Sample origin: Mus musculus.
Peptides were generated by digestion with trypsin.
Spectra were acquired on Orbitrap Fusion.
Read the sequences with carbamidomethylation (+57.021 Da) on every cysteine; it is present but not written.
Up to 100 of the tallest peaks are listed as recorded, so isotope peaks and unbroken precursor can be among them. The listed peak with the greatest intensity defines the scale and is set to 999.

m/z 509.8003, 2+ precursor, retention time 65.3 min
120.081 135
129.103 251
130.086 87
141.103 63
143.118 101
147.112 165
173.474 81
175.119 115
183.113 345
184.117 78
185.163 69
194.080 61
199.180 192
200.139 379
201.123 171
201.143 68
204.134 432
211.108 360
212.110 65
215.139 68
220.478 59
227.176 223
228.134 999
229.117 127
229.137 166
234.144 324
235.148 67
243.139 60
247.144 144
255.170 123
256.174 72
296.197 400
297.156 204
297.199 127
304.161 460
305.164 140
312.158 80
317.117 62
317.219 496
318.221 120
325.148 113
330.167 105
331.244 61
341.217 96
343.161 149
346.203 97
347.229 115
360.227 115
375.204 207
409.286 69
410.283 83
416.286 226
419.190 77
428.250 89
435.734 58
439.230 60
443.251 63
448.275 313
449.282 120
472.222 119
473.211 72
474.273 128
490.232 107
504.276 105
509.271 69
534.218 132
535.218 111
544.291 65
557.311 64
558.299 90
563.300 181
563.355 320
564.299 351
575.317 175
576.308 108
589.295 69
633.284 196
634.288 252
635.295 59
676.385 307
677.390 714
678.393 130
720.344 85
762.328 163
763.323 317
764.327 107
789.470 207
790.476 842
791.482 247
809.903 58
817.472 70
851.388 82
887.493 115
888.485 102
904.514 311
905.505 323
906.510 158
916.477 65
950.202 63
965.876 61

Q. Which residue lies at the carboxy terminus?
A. K, lysine.

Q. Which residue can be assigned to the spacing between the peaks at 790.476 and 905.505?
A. A gap of 115.029 fits serine (S) with formylation, residue mass 115.027.

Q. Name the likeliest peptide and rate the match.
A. LS[Formyl]NIFVIGK, high

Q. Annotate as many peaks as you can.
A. y1 = 147.112; y2 = 204.134; y3 = 317.219; y4 = 416.286; y5 = 563.355; y7 = 790.476; y8 = 905.505; b2 = 229.117; b3 = 343.161; y1-H2O = 129.103; y1-NH3 = 130.086; y8-H2O = 887.493; y8-NH3 = 888.485; b2-H2O = 211.108; b3-H2O = 325.148; a2 = 201.123; IFV internal = 360.227; NIF internal = 375.204; NIFV internal = 474.273; S[Formyl]NIF internal = 490.232; imm(F) = 120.081; b2-H2O iso1 = 212.110; y3 iso1 = 318.221; y7 iso1 = 791.482; y8 iso1 = 906.510

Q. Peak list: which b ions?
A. b2 and b3.

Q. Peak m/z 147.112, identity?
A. m/z 147.112 is labelled y1, which refers to the last residue (K), charge 1+.

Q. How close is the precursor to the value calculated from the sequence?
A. The m/z should be 509.8002 in theory, so the error is +0.2 ppm.

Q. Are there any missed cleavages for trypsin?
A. None.